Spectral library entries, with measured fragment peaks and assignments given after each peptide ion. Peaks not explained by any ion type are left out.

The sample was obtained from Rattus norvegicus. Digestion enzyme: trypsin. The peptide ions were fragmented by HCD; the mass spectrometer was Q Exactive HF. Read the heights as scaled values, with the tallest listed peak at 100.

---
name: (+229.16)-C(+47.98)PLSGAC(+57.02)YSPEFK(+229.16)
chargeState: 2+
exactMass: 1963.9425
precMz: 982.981
data:
  120.081: 3  # Imm-F
  136.076: 2  # Imm-Y
  230.171: 16  # intact tag
  376.276: 15  # y1+
  381.164: 100  # b1+
  478.218: 7  # b2+
  523.345: 11  # y2+
  563.307: 39  # a3+
  591.302: 15  # b3+
  650.341: 3  # a4+
  660.324: 25  # b4-H2O+
  678.334: 9  # b4+
  717.346: 6  # b5-H2O+
  749.442: 34  # y4+
  806.393: 3  # b6+
  836.476: 18  # y5+
  999.538: 9  # y6+
  1159.568: 13  # y7+
  1230.606: 6  # y8+
  1287.628: 26  # y9+
  1356.647: 2  # y10-H2O+
  1374.658: 13  # y10+
  1566.789: 3  # y12-H2O+
  1584.799: 14  # y12+
Confidence: probable

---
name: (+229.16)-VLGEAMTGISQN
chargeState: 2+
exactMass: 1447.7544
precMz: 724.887
data:
  104.054: 21  # Imm-M
  230.171: 100  # intact tag
  243.109: 25  # y2-H2O+
  244.093: 26  # y2-NH3+
  261.119: 15  # y2+
  329.239: 14  # b1+
  331.126: 24  # y3-NH3+
  348.152: 20  # y3+
  628.390: 26  # b4+
  699.426: 55  # b5+
  830.467: 34  # b6+
  931.517: 22  # b7+
  970.522: 14  # b8-H2O+
  988.536: 73  # b8+
  1073.624: 15  # a9+
  1101.622: 24  # b9+
Confidence: secure